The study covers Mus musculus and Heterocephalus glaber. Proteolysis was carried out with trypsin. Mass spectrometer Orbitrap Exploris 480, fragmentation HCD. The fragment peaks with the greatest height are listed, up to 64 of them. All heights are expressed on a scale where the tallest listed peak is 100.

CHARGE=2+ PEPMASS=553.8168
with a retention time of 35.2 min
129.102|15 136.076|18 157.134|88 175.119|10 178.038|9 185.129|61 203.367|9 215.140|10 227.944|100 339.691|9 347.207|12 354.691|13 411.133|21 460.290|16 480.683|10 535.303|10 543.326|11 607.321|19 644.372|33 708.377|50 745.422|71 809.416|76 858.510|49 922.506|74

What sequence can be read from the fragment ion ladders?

Since the precursor at m/z 553.8168 has charge 2+, its neutral mass is 1105.619 Da.

The y series is read from the C-terminus and starts from water plus a proton (19.018):
y1 175.119: +156.101 = R
y3 347.207: +172.088 = a mass that would fit A + T
y4 460.290: +113.083 = L/I
y5 607.321: +147.031 = M(+15.99)
y6 708.377: +101.056 = T
y7 809.416: +101.039 = T
y8 922.506: +113.090 = L/I
Subtract the last y ion from the whole peptide (MH+): 184.12 = a mass that would fit A + L/I

Result: {184.12}LTTM(+15.99)L{172.088}R, incomplete where a mass is shown. Mass does not tell L from I, so L stands for either.

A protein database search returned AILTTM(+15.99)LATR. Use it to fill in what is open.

Gap 184.12 -> AI (184.121)
Gap 172.088 -> AT (172.085)
Whole peptide: calculated 1105.617 Da, measured 1105.619.

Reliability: very high
Marked peaks:
m/z 157.134: a2
m/z 175.119: y1
m/z 185.129: b2
m/z 215.140: internal LT
m/z 347.207: y3
m/z 354.691: y6++
m/z 460.290: y4
m/z 543.326: y5-CH4SO
m/z 607.321: y5
m/z 644.372: y6-CH4SO
m/z 708.377: y6
m/z 745.422: y7-CH4SO
m/z 809.416: y7
m/z 858.510: y8-CH4SO
m/z 922.506: y8